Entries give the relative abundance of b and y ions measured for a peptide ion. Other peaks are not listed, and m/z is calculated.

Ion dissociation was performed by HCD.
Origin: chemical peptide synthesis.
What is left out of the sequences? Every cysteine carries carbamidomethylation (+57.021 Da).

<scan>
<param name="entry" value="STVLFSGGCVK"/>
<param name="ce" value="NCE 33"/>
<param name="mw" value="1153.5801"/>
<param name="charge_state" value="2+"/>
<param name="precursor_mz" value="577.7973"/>
<mzs>147.11 189.09 246.18 288.16 377.68 401.24 406.21 463.23 520.25 607.29 754.36 867.44 966.51</mzs>
<intensities>6 17 4 26 2 8 5 7 26 64 100 68 19</intensities>
<annotation>"y1" "b2" "y2" "b3" "y7²⁺" "b4" "y3" "y4" "y5" "y6" "y7" "y8" "y9"</annotation>
</scan>

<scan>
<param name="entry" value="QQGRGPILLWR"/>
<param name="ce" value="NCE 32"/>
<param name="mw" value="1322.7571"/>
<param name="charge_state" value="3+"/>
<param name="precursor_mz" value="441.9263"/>
<mzs>175.12 237.64 257.12 294.19 312.66 361.20 474.28 505.82 527.27 534.33 575.33 587.37 598.36 700.45 737.41 797.50 854.52</mzs>
<intensities>40 3 2 2 2 53 100 2 2 64 2 98 28 15 2 4 8</intensities>
<annotation>"y1" "y3²⁺" "b2" "y4²⁺" "b6²⁺" "y2" "y3" "y8²⁺" "b5" "y9²⁺" "b10²⁺" "y4" "y10²⁺" "y5" "b7" "y6" "y7"</annotation>
</scan>

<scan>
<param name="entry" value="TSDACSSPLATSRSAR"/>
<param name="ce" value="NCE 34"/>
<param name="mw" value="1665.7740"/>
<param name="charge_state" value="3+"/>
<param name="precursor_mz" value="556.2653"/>
<mzs>175.12 189.09 304.11 333.19 339.19 374.71 375.15 479.78 523.29 566.81 646.82 682.34 739.85 748.41 783.37 958.54</mzs>
<intensities>8 15 19 2 1 2 5 28 31 88 100 87 84 1 19 3</intensities>
<annotation>"y1" "b2" "b3" "y3" "y6²⁺" "y7²⁺" "b4" "y9²⁺" "y10²⁺" "y11²⁺" "y12²⁺" "y13²⁺" "y14²⁺" "y7" "y15²⁺" "y9"</annotation>
</scan>

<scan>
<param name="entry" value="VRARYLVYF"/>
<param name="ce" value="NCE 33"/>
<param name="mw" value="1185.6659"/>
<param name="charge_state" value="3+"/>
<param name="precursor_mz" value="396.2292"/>
<mzs>166.09 242.16 256.18 323.69 329.15 380.23 429.77 483.32 511.30 646.38 759.46 858.53</mzs>
<intensities>100 30 5 33 7 93 74 5 19 2 16 14</intensities>
<annotation>"y1" "b4²⁺" "b2" "b5²⁺" "y2" "b6²⁺" "b7²⁺" "b4" "b8²⁺" "b5" "b6" "b7"</annotation>
</scan>

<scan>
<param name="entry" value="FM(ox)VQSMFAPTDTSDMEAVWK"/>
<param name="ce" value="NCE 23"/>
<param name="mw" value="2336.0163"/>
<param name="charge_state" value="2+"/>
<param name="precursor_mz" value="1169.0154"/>
<mzs>295.11 333.19 394.18 432.26 503.30 522.24 609.27 632.34 740.31 887.38 958.42 972.43 1021.96 1066.49 1181.51 1379.61 1450.65 1597.72</mzs>
<intensities>7 20 6 3 6 15 9 3 22 25 65 8 4 7 4 100 33 17</intensities>
<annotation>"b2" "y2" "b3" "y3" "y4" "b4" "b5" "y5" "b6" "b7" "b8" "y17²⁺" "y18²⁺" "y9" "y10" "y12" "y13" "y14"</annotation>
</scan>

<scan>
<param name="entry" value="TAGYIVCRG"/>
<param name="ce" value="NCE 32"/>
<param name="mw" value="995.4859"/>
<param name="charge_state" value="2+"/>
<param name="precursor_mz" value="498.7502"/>
<mzs>173.09 230.11 232.14 392.17 393.18 491.24 506.26 604.32 605.33 767.39 824.41 895.45</mzs>
<intensities>33 23 3 16 6 53 2 58 16 18 100 8</intensities>
<annotation>"b2" "b3" "y2" "y3" "b4" "y4" "b5" "y5" "b6" "y6" "y7" "y8"</annotation>
</scan>

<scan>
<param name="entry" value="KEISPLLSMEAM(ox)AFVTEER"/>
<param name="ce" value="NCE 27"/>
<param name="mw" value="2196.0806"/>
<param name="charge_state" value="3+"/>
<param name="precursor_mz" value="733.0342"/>
<mzs>175.12 304.16 371.23 433.20 434.76 458.26 499.73 534.25 535.25 564.80 600.32 633.32 668.40 673.84 709.36 780.39 781.48 782.89 851.43 868.51 947.47 998.46 1069.50 1128.60 1198.54</mzs>
<intensities>33 17 12 19 7 24 7 80 19 16 20 93 29 26 21 100 33 6 74 29 14 39 27 14 10</intensities>
<annotation>"y1" "y2" "b3" "y3" "b8²⁺" "b4" "y8²⁺" "y4" "y9²⁺" "b10²⁺" "b11²⁺" "y5" "b6" "b12²⁺" "b13²⁺" "y6" "b7" "b14²⁺" "y7" "b8" "b17²⁺" "y8" "y9" "b10" "y10"</annotation>
</scan>

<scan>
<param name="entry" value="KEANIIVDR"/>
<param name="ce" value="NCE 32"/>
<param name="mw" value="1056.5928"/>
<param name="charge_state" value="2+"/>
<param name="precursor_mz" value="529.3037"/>
<mzs>175.12 258.14 290.15 329.18 389.21 502.30 556.31 615.38 669.39 729.43 800.46 883.49 929.51</mzs>
<intensities>31 6 6 6 14 39 7 22 3 23 100 4 92</intensities>
<annotation>"y1" "b2" "y2" "b3" "y3" "y4" "b5" "y5" "b6" "y6" "y7" "b8" "y8"</annotation>
</scan>

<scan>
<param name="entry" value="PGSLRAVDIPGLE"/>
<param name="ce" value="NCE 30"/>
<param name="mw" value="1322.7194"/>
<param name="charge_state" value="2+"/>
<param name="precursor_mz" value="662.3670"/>
<mzs>148.06 155.08 261.14 318.17 398.72 415.22 455.26 503.79 511.30 528.30 532.30 541.81 588.84 681.40 796.43 909.52 1063.59 1176.67 1226.67</mzs>
<intensities>15 16 17 3 13 100 10 7 1 5 33 2 4 5 68 95 31 6 2</intensities>
<annotation>"y1" "b2" "y2" "y3" "b8²⁺" "y4" "b9²⁺" "b10²⁺" "b5" "y5" "b11²⁺" "y10²⁺" "b12²⁺" "b7" "b8" "b9" "b11" "b12" "y12"</annotation>
</scan>

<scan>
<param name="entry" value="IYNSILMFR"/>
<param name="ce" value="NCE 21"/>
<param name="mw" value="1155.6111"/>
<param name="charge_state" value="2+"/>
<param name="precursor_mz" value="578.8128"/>
<mzs>175.12 277.15 322.19 391.20 440.74 453.23 478.23 522.27 566.31 591.31 679.40 704.40 766.43 835.44 880.47 1043.53</mzs>
<intensities>3 45 8 12 4 16 10 6 53 10 15 4 26 1 100 19</intensities>
<annotation>"y1" "b2" "y2" "b3" "y7²⁺" "y3" "b4" "y8²⁺" "y4" "b5" "y5" "b6" "y6" "b7" "y7" "y8"</annotation>
</scan>

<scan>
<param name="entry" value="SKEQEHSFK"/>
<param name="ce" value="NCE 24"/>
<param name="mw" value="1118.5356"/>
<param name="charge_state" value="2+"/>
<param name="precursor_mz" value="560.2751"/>
<mzs>147.11 216.13 294.18 345.18 381.21 413.69 452.71 473.24 487.22 516.76 518.27 602.28 647.31 739.34 775.37 826.37 904.42 973.44</mzs>
<intensities>16 55 11 18 17 3 7 7 12 17 21 13 13 18 35 15 100 25</intensities>
<annotation>"y1" "b2" "y2" "b3" "y3" "b7²⁺" "y7²⁺" "b4" "b8²⁺" "y8²⁺" "y4" "b5" "y5" "b6" "y6" "b7" "y7" "b8"</annotation>
</scan>

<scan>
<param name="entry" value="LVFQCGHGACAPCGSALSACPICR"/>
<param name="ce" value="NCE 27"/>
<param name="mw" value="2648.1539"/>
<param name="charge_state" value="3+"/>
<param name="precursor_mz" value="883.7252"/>
<mzs>175.12 213.16 335.15 353.16 360.23 432.20 448.23 488.29 488.74 545.29 565.75 601.27 649.79 676.30 705.32 724.83 729.81 758.32 760.34 776.35 801.83 837.35 842.40 863.39 893.89 899.42 937.41 970.46 972.93 976.47 1001.43 1047.51 1081.44 1130.49 1134.54 1145.47 1191.56 1201.52 1219.01 1268.54 1351.59 1448.64 1458.61 1515.63 1519.68 1602.66 1673.70 1786.78</mzs>
<intensities>4 12 7 5 3 2 1 2 4 41 5 5 3 1 38 65 6 7 5 37 11 16 3 100 5 3 5 10 2 45 2 19 3 14 9 2 18 63 13 2 6 14 2 3 1 2 2 2</intensities>
<annotation>"y1" "b2" "y2" "y5²⁺" "b3" "y7²⁺" "y3" "b4" "y8²⁺" "y4" "b10²⁺" "b11²⁺" "b12²⁺" "y12²⁺" "y5" "y13²⁺" "b13²⁺" "b14²⁺" "y14²⁺" "y6" "b15²⁺" "b16²⁺" "b7" "y7" "b17²⁺" "b8" "b18²⁺" "b9" "b19²⁺" "y8" "y19²⁺" "y9" "y20²⁺" "b10" "y10" "y21²⁺" "y11" "b11" "y22²⁺" "y23²⁺" "y12" "y13" "b13" "b14" "y14" "b15" "b16" "b17"</annotation>
</scan>

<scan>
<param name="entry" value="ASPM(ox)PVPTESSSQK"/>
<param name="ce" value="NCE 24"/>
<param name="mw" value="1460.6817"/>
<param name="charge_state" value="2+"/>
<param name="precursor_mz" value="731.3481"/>
<mzs>403.16 599.29 652.31 695.83 696.34 863.41 1059.53</mzs>
<intensities>4 2 100 2 2 9 17</intensities>
<annotation>"b4" "b6" "y12²⁺" "y13²⁺" "b7" "y8" "y10"</annotation>
</scan>